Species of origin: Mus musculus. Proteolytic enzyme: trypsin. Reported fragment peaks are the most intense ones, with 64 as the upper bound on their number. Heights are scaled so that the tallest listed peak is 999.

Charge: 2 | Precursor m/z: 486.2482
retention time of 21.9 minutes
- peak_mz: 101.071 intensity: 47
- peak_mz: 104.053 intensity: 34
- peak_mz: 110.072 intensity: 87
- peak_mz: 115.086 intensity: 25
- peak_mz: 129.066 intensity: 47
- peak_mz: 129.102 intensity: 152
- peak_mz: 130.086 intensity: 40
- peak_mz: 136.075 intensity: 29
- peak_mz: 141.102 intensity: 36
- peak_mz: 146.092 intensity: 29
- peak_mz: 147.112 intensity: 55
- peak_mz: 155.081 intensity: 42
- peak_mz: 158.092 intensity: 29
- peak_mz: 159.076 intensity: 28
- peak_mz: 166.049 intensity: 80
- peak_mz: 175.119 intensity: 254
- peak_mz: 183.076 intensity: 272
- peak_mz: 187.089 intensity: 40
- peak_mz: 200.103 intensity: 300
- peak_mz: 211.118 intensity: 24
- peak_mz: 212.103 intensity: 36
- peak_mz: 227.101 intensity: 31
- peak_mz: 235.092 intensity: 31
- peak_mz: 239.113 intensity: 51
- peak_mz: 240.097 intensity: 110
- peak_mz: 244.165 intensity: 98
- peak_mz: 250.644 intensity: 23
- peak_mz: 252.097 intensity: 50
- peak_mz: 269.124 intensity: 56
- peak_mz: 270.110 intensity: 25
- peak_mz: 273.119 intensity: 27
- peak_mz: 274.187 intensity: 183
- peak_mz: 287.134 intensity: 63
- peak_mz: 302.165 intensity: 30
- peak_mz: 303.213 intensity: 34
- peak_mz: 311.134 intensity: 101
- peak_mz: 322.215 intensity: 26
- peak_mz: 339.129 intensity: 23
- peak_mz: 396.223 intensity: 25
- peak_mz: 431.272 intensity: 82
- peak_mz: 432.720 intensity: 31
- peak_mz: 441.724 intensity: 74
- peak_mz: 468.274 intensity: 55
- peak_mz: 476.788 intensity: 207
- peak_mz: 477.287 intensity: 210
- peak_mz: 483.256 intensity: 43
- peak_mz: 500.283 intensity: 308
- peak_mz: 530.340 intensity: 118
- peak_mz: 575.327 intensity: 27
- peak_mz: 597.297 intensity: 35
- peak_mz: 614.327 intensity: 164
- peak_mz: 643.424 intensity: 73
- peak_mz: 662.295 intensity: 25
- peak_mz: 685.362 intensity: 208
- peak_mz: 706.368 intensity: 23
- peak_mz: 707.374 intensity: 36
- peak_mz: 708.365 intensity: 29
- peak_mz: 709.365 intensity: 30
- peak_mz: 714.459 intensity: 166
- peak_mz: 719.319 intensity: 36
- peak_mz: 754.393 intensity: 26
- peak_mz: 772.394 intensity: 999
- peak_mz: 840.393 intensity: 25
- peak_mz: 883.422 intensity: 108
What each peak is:
immonium Q: 101.071
y1-NH3+: 158.092
internal SA: 159.076
y1+: 175.119
b2-NH3+: 183.076
b2+: 200.103
internal NP: 212.103
internal PE: 227.101
y4++: 250.644
b3-H2O+: 269.124
b3-NH3+: 270.110
internal SAN: 273.119
y2+: 274.187
b3+: 287.134
y8-H2O++: 441.724
y4-NH3+: 483.256
y4+: 500.283
y5-NH3+: 597.297
y5+: 614.327
y6+: 685.362
y7+: 772.394
y8-NH3+: 883.422
ID: AQSANPEVR - 99%
Mods: none
Monoisotopic mass: 970.4832 Da
Mass error: -1.4 ppm
Share of listed intensity explained: 57%
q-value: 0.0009
Observed mass: 970.482 Da
Residues whose order the peaks leave open: A1-Q2, P6-E7